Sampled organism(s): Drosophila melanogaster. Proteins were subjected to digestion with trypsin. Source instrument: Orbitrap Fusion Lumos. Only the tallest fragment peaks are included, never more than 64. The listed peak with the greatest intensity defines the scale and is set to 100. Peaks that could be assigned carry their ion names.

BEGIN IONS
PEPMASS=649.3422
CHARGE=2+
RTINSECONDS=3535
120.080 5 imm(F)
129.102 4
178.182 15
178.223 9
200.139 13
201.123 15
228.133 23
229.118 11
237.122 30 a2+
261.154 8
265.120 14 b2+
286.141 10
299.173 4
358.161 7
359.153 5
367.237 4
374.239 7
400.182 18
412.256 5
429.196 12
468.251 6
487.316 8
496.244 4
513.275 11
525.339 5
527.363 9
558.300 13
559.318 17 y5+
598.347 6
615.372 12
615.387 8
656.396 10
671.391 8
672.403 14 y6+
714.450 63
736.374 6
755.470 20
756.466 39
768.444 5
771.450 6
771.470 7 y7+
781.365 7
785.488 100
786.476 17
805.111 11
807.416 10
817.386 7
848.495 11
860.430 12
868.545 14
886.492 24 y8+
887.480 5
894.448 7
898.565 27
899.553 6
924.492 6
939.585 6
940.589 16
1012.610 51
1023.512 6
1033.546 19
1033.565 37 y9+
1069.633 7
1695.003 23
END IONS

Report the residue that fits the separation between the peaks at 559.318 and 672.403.
The two peaks differ by 113.085; this matches leucine or isoleucine (L/I), residue mass 113.084.

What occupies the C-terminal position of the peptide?
R = arginine.

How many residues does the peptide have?
Length: 11 residues.

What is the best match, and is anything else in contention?
* TYFDVIVVDAR (very strong)

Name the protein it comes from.
GM12308p (CG32549-RA, D0IQG9), residues 409 to 419 (shared; other genes: 1).

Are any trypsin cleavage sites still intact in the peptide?
None present.

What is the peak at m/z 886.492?
The ion at m/z 886.492 is y8+, corresponding to the last 8 residues (DVIVVDAR), charge 1+.

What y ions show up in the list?
y5, y6, y7, y8 and y9.